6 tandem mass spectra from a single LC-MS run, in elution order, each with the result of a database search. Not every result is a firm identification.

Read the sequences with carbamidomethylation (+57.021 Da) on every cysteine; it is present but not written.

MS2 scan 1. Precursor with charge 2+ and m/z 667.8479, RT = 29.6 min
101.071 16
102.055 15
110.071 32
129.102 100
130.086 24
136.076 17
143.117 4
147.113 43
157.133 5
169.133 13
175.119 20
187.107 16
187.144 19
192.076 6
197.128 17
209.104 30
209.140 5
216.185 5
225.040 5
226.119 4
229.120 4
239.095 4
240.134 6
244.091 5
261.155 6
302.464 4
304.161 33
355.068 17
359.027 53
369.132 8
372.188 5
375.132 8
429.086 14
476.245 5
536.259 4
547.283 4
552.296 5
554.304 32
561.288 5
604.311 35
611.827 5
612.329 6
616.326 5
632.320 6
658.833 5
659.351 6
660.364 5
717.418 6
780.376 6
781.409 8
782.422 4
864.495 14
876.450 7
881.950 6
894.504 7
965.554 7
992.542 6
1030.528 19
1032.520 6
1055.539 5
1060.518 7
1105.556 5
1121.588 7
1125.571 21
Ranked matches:
#1 AHCALNLPPNAR at M+1, medium
Explained peaks:
101.071 16 ?
102.055 15 ?
110.071 32 Imm-H
129.102 100 ?
130.086 24 ?
136.076 17 ?
143.117 4 ?
147.113 43 ?
157.133 5 ?
169.133 13 ?
175.119 20 y1
187.107 16 ?
187.144 19 ?
192.076 6 ?
197.128 17 ?
209.104 30 b2
209.140 5 ?
216.185 5 ?
225.040 5 ?
226.119 4 ?
229.120 4 ?
239.095 4 ?
240.134 6 ?
244.091 5 ?
261.155 6 ?
302.464 4 ?
304.161 33 ?
355.068 17 ?
359.027 53 ?
369.132 8 b3
372.188 5 ?
375.132 8 ?
429.086 14 ?
476.245 5 ?
536.259 4 b10-NH3++
547.283 4 ?
552.296 5 ?
554.304 32 y5
561.288 5 ?
604.311 35 ?
611.827 5 ?
612.329 6 ?
616.326 5 ?
632.320 6 ?
658.833 5 p-NH3++
659.351 6 ?
660.364 5 ?
717.418 6 ?
780.376 6 b7
781.409 8 ?
782.422 4 ?
864.495 14 ?
876.450 7 ?
881.950 6 ?
894.504 7 y8
965.554 7 y9
992.542 6 ?
1030.528 19 ?
1032.520 6 ?
1055.539 5 ?
1060.518 7 ?
1105.556 5 ?
1121.588 7 ?
1125.571 21 y10

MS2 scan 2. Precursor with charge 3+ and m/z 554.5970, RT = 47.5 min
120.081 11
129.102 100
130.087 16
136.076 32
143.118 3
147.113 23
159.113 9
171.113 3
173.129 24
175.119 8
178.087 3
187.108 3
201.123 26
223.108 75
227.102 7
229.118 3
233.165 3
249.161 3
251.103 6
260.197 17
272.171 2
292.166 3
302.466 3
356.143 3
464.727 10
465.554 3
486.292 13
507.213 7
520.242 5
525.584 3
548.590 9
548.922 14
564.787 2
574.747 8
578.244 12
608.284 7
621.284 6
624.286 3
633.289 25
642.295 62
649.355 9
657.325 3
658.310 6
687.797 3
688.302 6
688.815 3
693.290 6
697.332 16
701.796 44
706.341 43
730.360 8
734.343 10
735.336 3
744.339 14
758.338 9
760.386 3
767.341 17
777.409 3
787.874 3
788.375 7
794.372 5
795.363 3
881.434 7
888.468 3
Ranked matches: not identified

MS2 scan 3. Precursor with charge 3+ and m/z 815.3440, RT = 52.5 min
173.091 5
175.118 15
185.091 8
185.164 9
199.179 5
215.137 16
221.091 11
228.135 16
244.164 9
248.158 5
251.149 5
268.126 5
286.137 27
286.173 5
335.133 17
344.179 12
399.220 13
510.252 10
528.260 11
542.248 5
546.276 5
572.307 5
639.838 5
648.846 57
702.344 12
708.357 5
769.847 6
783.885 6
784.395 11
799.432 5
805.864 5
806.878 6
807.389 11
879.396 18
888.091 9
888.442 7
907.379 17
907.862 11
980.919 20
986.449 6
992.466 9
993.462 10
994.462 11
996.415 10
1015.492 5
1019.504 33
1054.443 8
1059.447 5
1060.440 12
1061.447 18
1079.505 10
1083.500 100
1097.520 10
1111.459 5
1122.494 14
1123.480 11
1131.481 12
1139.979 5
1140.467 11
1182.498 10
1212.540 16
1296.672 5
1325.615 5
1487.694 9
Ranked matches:
#1 YGNFFCDCGAKEDASCQALTK at M+2, high
Bonds covered: 10 of 20 | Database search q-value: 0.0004
Explained peaks:
173.091 5 ?
175.118 15 ?
185.091 8 ?
185.164 9 ?
199.179 5 ?
215.137 16 ?
221.091 11 b2
228.135 16 ?
244.164 9 ?
248.158 5 y2
251.149 5 ?
268.126 5 ?
286.137 27 ?
286.173 5 ?
335.133 17 b3
344.179 12 ?
399.220 13 ?
510.252 10 ?
528.260 11 ?
542.248 5 ?
546.276 5 ?
572.307 5 ?
639.838 5 ?
648.846 57 ?
702.344 12 ?
708.357 5 ?
769.847 6 y14++
783.885 6 ?
784.395 11 ?
799.432 5 ?
805.864 5 ?
806.878 6 ?
807.389 11 y7
879.396 18 ?
888.091 9 ?
888.442 7 ?
907.379 17 y16++
907.862 11 ?
980.919 20 y17++
986.449 6 ?
992.466 9 ?
993.462 10 y9
994.462 11 y9 isotope
996.415 10 ?
1015.492 5 ?
1019.504 33 ?
1054.443 8 y18++
1059.447 5 ?
1060.440 12 ?
1061.447 18 ?
1079.505 10 ?
1083.500 100 ?
1097.520 10 ?
1111.459 5 y19++
1122.494 14 y10
1123.480 11 ?
1131.481 12 y20-NH3++
1139.979 5 y20++
1140.467 11 ?
1182.498 10 ?
1212.540 16 ?
1296.672 5 ?
1325.615 5 ?
1487.694 9 ?

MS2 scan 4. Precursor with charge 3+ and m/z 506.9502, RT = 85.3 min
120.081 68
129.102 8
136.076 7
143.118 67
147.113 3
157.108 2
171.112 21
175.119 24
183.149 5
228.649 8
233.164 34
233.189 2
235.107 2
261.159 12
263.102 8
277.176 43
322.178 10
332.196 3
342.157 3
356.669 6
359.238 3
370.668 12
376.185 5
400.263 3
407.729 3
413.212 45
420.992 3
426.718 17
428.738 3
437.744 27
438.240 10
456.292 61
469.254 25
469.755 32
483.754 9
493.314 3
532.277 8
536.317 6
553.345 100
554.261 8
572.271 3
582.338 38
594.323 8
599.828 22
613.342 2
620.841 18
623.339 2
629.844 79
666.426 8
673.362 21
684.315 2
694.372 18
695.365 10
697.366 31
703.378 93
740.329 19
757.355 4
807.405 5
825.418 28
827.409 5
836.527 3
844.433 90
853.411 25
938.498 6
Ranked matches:
#1 IFALAEGILPPIAR with a calcium ion in place of two protons (+37.947 Da) (unlocalised), fairly high
Explained peaks:
120.081 68 Imm-F
129.102 8 ?
136.076 7 ?
143.118 67 internal-GI-CO
147.113 3 ?
157.108 2 y1-H2O
171.112 21 internal-GI
175.119 24 y1
183.149 5 ?
228.649 8 y4++
233.164 34 a2
233.189 2 ?
235.107 2 ?
261.159 12 b2
263.102 8 ?
277.176 43 y5++
322.178 10 ?
332.196 3 b3
342.157 3 ?
356.669 6 ?
359.238 3 y3
370.668 12 ?
376.185 5 ?
400.263 3 ?
407.729 3 ?
413.212 45 ?
420.992 3 ?
426.718 17 ?
428.738 3 ?
437.744 27 ?
438.240 10 ?
456.292 61 y4
469.254 25 y13+++
469.755 32 ?
483.754 9 ?
493.314 3 ?
532.277 8 ?
536.317 6 y5-NH3
553.345 100 y5
554.261 8 ?
572.271 3 ?
582.338 38 ?
594.323 8 y11++
599.828 22 ?
613.342 2 ?
620.841 18 y12-H2O++
623.339 2 ?
629.844 79 y12++
666.426 8 y6
673.362 21 ?
684.315 2 ?
694.372 18 y13-H2O++
695.365 10 ?
697.366 31 ?
703.378 93 y13++
740.329 19 b7
757.355 4 ?
807.405 5 ?
825.418 28 a8
827.409 5 ?
836.527 3 y8
844.433 90 ?
853.411 25 b8
938.498 6 ?

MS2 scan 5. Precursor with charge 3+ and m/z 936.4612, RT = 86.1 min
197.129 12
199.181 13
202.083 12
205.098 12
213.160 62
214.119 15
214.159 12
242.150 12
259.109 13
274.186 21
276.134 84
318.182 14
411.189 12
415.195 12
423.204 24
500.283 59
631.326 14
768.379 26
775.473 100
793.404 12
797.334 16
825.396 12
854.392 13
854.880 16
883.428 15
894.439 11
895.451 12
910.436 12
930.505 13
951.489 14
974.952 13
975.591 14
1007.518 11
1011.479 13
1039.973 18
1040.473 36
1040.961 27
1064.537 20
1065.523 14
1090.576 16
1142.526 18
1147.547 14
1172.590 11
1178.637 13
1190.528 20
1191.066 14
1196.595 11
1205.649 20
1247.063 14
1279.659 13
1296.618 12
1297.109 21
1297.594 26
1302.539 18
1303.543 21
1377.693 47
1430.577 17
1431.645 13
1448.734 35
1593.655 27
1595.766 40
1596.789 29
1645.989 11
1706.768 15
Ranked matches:
#1 LVVNSNVMQLLYQCMQDHMPEVR at M+3, medium
Explained peaks:
197.129 12 ?
199.181 13 ?
202.083 12 ?
205.098 12 ?
213.160 62 b2
214.119 15 ?
214.159 12 ?
242.150 12 ?
259.109 13 ?
274.186 21 y2
276.134 84 ?
318.182 14 ?
411.189 12 ?
415.195 12 internal-VNSN
423.204 24 ?
500.283 59 y4
631.326 14 y5
768.379 26 y6
775.473 100 ?
793.404 12 ?
797.334 16 y12++
825.396 12 ?
854.392 13 ?
854.880 16 ?
883.428 15 ?
894.439 11 ?
895.451 12 ?
910.436 12 ?
930.505 13 ?
951.489 14 ?
974.952 13 ?
975.591 14 ?
1007.518 11 ?
1011.479 13 y8
1039.973 18 y16++
1040.473 36 y16++ isotope
1040.961 27 ?
1064.537 20 ?
1065.523 14 ?
1090.576 16 ?
1142.526 18 y9
1147.547 14 ?
1172.590 11 ?
1178.637 13 ?
1190.528 20 ?
1191.066 14 ?
1196.595 11 ?
1205.649 20 ?
1247.063 14 y20++
1279.659 13 ?
1296.618 12 y21++
1297.109 21 ?
1297.594 26 ?
1302.539 18 y10
1303.543 21 y10 isotope
1377.693 47 ?
1430.577 17 y11
1431.645 13 ?
1448.734 35 ?
1593.655 27 y12
1595.766 40 ?
1596.789 29 ?
1645.989 11 ?
1706.768 15 y13

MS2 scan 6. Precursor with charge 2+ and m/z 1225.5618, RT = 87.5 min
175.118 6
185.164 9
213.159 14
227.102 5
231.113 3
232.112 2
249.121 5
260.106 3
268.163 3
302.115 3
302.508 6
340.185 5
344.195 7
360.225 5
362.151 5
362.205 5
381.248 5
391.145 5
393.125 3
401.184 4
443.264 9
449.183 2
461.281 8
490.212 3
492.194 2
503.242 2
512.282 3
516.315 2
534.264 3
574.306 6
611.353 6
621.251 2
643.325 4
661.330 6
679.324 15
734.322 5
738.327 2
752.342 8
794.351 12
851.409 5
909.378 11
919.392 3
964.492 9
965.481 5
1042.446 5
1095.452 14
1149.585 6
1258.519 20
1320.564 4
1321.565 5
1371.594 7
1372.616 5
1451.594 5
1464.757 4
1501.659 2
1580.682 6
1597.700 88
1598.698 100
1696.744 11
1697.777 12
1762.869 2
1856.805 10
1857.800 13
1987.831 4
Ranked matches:
#1 VIFTMCVPEIYWDDCLQMK at M+2, high
Bonds covered: 12 of 18 | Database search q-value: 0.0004
Explained peaks:
175.118 6 ?
185.164 9 a2
213.159 14 b2
227.102 5 internal-PE
231.113 3 internal-FT-H2O
232.112 2 internal-CV-CO
249.121 5 internal-FT
260.106 3 internal-CV
268.163 3 ?
302.115 3 internal-WD
302.508 6 ?
340.185 5 internal-PEI
344.195 7 internal-IFT-H2O
360.225 5 b3
362.151 5 ?
362.205 5 internal-IFT
381.248 5 ?
391.145 5 internal-MCV
393.125 3 internal-TMC
401.184 4 ?
443.264 9 b4-H2O
449.183 2 ?
461.281 8 b4
490.212 3 ?
492.194 2 internal-TMCV
503.242 2 ?
512.282 3 ?
516.315 2 ?
534.264 3 ?
574.306 6 b5-H2O
611.353 6 ?
621.251 2 y9-NH3++
643.325 4 ?
661.330 6 ?
679.324 15 y5
734.322 5 b6-H2O
738.327 2 ?
752.342 8 b6
794.351 12 y6
851.409 5 b7
909.378 11 y7
919.392 3 ?
964.492 9 ?
965.481 5 ?
1042.446 5 ?
1095.452 14 y8
1149.585 6 ?
1258.519 20 y9
1320.564 4 ?
1321.565 5 ?
1371.594 7 y10
1372.616 5 ?
1451.594 5 ?
1464.757 4 ?
1501.659 2 ?
1580.682 6 y12-NH3
1597.700 88 y12
1598.698 100 y12 isotope
1696.744 11 y13
1697.777 12 ?
1762.869 2 ?
1856.805 10 y14
1857.800 13 y14 isotope
1987.831 4 y15

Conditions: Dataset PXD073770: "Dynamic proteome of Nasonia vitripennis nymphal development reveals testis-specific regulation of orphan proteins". The sample was taken from Nasonia vitripennis. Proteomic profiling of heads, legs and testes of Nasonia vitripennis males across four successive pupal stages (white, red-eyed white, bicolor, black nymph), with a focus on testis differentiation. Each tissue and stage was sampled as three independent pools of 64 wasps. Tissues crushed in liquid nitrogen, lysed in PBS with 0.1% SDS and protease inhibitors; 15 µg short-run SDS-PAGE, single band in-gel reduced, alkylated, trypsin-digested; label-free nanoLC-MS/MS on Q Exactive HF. The digesting enzyme was trypsin. The instrument in this experiment was Q Exactive HF.